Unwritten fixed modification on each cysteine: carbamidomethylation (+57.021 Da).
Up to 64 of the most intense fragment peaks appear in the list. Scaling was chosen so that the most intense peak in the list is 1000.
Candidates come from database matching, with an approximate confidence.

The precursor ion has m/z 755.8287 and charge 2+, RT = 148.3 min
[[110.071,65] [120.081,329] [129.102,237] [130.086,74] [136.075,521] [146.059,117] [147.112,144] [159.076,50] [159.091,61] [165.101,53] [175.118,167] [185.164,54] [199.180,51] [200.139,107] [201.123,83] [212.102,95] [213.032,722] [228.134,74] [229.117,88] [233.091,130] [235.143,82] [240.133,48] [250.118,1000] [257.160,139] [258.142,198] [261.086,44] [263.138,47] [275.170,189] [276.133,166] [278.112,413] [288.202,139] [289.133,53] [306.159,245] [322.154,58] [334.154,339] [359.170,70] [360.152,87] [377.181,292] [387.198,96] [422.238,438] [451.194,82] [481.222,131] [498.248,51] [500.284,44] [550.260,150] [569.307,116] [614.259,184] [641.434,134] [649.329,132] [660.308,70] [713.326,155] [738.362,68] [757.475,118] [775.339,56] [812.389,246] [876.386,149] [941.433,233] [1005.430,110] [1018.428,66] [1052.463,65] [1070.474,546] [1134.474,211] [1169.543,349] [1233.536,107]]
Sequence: NYVEEYVYEM(ox)R (very strong)
PTMs: oxidation on M10
Elemental formula: C67H95N15O23S
Theoretical neutral mass: 1509.6446 Da
Explained intensity: 49%
Bond coverage: 9 of 10
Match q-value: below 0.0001
Observed mass: 1509.643 Da
Residues whose order the peaks leave open: N1-Y2
Peak labels:
175.118 y1
322.154 y2
451.194 y3
614.259 y4
713.326 y5
876.386 y6
1005.430 y7
1134.474 y8
1233.536 y9
278.112 b2
377.181 b3
387.198 y3-64
550.260 y4-64
649.329 y5-64
812.389 y6-64
941.433 y7-64
1070.474 y8-64
1169.543 y9-64
261.086 b2-17
359.170 b3-18
360.152 b3-17
250.118 a2
136.075 imm(Y)

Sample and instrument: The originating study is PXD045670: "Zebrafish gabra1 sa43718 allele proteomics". Species sampled: Danio rerio. Sample details: material: whole brain homogenate. Digestion was done with trypsin. The measurements were made on Q Exactive.